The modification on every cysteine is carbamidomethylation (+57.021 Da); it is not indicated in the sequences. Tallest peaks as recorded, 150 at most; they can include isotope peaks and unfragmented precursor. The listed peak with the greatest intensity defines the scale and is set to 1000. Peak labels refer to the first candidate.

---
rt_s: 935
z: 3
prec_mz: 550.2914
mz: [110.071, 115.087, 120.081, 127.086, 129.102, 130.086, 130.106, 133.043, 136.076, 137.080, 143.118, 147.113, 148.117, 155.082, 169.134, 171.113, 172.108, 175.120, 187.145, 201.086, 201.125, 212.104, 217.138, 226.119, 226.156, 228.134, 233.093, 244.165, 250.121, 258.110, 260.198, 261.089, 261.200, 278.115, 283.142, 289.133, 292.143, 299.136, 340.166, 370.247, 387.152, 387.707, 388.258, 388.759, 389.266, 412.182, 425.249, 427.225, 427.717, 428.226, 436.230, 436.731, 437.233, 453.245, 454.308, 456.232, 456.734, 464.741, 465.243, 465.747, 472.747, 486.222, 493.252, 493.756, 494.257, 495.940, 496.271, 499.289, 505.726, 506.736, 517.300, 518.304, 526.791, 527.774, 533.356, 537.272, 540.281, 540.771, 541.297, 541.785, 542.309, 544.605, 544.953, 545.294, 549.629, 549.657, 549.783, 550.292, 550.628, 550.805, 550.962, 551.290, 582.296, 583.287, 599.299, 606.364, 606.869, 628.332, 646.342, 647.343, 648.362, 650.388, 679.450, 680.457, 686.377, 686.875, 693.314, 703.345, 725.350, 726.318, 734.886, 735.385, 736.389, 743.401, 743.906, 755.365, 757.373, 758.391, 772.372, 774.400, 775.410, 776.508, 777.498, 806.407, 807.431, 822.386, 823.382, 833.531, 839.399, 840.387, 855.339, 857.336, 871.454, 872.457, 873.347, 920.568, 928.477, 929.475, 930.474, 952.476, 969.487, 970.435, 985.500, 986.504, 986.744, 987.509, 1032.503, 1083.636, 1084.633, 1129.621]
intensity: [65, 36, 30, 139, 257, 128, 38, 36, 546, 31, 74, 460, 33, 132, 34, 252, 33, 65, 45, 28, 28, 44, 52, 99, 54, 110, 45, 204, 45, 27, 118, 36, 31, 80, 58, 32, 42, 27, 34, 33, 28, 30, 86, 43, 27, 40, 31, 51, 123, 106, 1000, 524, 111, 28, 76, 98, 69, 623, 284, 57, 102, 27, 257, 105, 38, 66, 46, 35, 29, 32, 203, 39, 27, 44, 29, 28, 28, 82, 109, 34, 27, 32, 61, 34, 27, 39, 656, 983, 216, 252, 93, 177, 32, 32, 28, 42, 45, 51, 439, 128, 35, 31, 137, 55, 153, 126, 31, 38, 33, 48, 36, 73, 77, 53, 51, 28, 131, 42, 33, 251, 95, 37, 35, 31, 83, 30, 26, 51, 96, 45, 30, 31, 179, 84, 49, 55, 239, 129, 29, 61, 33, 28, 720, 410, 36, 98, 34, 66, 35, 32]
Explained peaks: 129.102: y1-H2O, 130.086: y1-NH3, 130.106: y1-H2O M+1, 133.043: Imm-C(cam), 136.076: Imm-Y, 137.080: Imm-Y M+1, 147.113: y1, 148.117: y1 M+1, 226.156: y2-H2O, 244.165: y2, 250.121: a2, 261.089: b2-NH3, 278.115: b2, 454.308: y4, 495.940: y13 3+, 496.271: y13 3+ M+1, 542.309: y10 2+, 544.605: precursor-NH3 3+, 550.292: precursor 3+, 550.628: precursor 3+ M+1, 550.962: precursor 3+ M+2, 606.364: y11 2+, 606.869: y11 2+ M+1, 679.450: y6, 680.457: y6 M+1, 686.377: y12 2+, 686.875: y12 2+ M+1, 703.345: b12 2+, 734.886: y13-NH3 2+, 743.401: y13 2+, 743.906: y13 2+ M+1, 776.508: y7, 833.531: y8, 855.339: b7-H2O, 873.347: b7, 920.568: y9, 1083.636: y10, 1084.633: y10 M+1
Plausible peptides: {"YNCKYSGPPKPLPK": "firm"}
Modifications: only the fixed ones
Molecular formula: C76H117N19O20S
Calculated mass: 1647.8443 Da
Precursor mass error: +4.9 ppm
Share of listed intensity explained: 28%
Likely co-fragmented peptide: LGGPQEEQIK, charge 2, m/z 549.79; its peaks: 171.113: b2, 228.134: b3, 260.198: y2, 388.258: y3, 453.245: b5, 517.300: y4, 646.342: y5, 774.400: y6, 839.399: b8, 871.454: y7, 928.477: y8, 952.476: b9, 985.500: y9

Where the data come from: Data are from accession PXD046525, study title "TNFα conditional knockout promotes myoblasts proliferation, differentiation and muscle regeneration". This one is from Mus musculus. Sample conditions: material: primary myoblasts; genotype: floxed control (Tnf flox); time: 2 days differentiation; extract: cytoplasmic protein fraction. Cleaved with trypsin. Instrument and fragmentation method: Orbitrap Exploris 480, HCD.